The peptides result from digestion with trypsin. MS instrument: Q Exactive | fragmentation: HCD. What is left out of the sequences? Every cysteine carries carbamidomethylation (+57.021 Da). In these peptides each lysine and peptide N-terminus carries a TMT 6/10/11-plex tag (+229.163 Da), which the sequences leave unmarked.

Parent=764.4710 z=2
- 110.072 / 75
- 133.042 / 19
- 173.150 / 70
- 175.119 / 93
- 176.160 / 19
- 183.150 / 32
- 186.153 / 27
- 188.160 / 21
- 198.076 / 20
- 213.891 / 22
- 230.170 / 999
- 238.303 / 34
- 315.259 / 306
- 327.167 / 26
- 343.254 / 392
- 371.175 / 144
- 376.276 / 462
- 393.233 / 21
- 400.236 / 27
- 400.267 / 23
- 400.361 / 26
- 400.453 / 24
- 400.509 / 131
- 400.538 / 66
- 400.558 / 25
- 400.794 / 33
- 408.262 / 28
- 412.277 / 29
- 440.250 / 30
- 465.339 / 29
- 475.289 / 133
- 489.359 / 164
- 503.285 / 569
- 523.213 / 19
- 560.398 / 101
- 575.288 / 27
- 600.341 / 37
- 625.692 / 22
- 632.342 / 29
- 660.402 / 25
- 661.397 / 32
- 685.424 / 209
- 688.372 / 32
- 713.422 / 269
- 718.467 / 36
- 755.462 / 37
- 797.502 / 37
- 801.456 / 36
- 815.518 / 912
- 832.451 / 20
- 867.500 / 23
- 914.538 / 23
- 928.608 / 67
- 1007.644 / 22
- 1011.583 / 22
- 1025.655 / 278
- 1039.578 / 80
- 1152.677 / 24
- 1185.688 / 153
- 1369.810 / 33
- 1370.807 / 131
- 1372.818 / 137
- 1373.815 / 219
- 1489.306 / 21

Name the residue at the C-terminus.
Lysine, K.

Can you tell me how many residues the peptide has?
10 residues.

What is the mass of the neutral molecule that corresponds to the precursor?
With 1.00728 as the proton mass, (m/z − 1.00728) × 2 = 1526.927 Da.

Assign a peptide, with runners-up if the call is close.
ICPLPGTALK
Confidence: 99%
Could also be: -

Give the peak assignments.
133.042 [imm. C(cam)], 230.170 [tag ion], 315.259 [a1], 327.167 [int(PGTA)], 343.254 [b1], 371.175 [int(CPL)], 376.276 [y1], 408.262 [y6^2+], 440.250 [int(PGTAL)], 475.289 [a2], 489.359 [y2], 503.285 [b2], 560.398 [y3], 600.341 [b3], 685.424 [a4], 713.422 [b4], 718.467 [y5], 755.462 [precursor-H2O^2+], 797.502 [y6-H2O], 815.518 [y6], 867.500 [b6], 928.608 [y7], 1007.644 [y8-H2O], 1011.583 [a8], 1025.655 [y8], 1039.578 [b8], 1185.688 [y9]

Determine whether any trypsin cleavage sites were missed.
There are none.